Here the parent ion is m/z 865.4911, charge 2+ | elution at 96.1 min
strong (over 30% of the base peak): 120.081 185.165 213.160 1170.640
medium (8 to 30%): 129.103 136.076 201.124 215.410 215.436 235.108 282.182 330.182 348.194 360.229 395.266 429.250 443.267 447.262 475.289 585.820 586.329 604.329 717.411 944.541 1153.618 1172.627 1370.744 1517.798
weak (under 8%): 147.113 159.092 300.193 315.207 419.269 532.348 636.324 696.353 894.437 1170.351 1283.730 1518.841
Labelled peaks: 120.08 imm F, 129.10 y1-H2O, 147.11 y1, 185.17 a2, 201.12 internal SL, 213.16 b2, 235.11 internal FS, 330.18 internal LFS-H2O, 348.19 internal LFS, 360.23 b3, 419.27 a4, 429.25 b4-H2O, 447.26 b4, 475.29 y4, 585.82 y10²⁺, 586.33 y5-H2O, 604.33 y5, 696.35 internal PENILE, 717.41 y6, 944.54 y8, 1153.62 y10-NH3, 1170.64 y10, 1283.73 y11, 1370.74 y12, 1517.80 y13
First choice: VLFSLPENILENTLK [confident, 99%]
Elemental formula: C80H132N18O24
Calculated mass: 1728.9662 Da
Mass error: +0.8 ppm
Explained intensity: 77%
Bonds covered: 9 of 14
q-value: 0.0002
Neutral mass: 1728.968 Da

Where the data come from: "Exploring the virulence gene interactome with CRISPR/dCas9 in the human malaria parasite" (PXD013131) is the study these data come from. Organism: Plasmodium falciparum 3D7. Formaldehyde cross-linked ring-stage parasites, nuclear chromatin sonicated, anti-HA immunoprecipitation of dCas9-3HA, on-bead trypsin/LysC digestion, C18 StageTip desalting; nanoLC-MS/MS data-dependent label-free on Q Exactive HF-X. The sample: strain: 3D7. Cleavage enzyme: trypsin. Spectra were recorded on Q Exactive HF-X using HCD fragmentation.